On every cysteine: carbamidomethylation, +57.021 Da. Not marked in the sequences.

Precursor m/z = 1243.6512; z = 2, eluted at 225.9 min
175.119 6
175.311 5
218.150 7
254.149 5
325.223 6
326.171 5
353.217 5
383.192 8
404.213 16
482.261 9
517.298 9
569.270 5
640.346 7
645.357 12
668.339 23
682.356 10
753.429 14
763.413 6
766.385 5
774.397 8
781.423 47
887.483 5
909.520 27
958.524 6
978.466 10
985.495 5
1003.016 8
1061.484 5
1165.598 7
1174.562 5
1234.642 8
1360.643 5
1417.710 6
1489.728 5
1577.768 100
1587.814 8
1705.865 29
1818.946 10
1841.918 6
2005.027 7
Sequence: VGPVEWLKPYTEEALEQLGEAK
Confidence: strong, 90%
Chemical formula: C114H176N26O36; Theoretical neutral mass: 2485.2741 Da; Bond coverage: 14 of 21; Precursor neutral mass: 2485.288 Da; Stretches of unproven order: V1-G2, P9-E13, G19-E20, A21-K22
Labelled peaks:
mz,ion
1577.768,y14
781.423,b7
1705.865,y15
909.520,b8
668.339,b6
404.213,y4
753.429,a7
645.357,y6
1818.946,y16
482.261,b5
517.298,y5
774.397,y7
1234.642,parent-H2O^2
383.192,internal GPVE
1003.016,y17^2
1165.598,y20^2
640.346,a6
2005.027,y17
218.150,y2
1841.918,b16
325.223,a4
958.524,y9
763.413,b7-H2O
254.149,b3
353.217,b4
326.171,internal PVE
887.483,y8
985.495,b17^2

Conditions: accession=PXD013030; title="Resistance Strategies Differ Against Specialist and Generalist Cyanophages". Protein digestion was performed with trypsin. Fragmentation was carried out by HCD, with Q Exactive as the instrument.